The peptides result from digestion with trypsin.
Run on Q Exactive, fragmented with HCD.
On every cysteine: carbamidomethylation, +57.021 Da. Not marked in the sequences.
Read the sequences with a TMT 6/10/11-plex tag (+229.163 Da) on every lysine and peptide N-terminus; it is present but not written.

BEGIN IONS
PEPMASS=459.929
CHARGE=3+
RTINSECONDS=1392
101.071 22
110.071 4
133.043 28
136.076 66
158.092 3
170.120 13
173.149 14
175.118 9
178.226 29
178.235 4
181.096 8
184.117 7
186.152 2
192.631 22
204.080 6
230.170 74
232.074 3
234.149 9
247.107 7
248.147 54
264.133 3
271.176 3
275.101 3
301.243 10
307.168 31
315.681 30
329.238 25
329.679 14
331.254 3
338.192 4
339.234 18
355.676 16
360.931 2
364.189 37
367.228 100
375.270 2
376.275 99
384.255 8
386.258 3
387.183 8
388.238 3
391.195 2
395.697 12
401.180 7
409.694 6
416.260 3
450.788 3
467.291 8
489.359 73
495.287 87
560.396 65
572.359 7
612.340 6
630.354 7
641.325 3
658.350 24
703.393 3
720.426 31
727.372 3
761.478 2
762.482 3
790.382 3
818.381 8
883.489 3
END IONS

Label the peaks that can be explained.
376.275 → y1 +K
489.359 → y2 +L
560.396 → y3 +A
720.426 → y4 +C
883.489 → y5 +Y
367.228 → b1 +H
184.117 → b1^2+
495.287 → b2 +Q
248.147 → b2^2+
658.350 → b3 +Y
329.679 → b3^2+
818.381 → b4 +C
409.694 → b4^2+
703.393 → y4-NH3
641.325 → b3-NH3
401.180 → b4-NH3^2+
339.234 → a1
467.291 → a2
630.354 → a3
790.382 → a4
204.080 → internal CA-CO
232.074 → internal CA
101.071 → immonium Q
110.071 → immonium H
133.043 → immonium C(cam)
136.076 → immonium Y
230.170 → cleaved tag

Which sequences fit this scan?
HQYCALK - 99%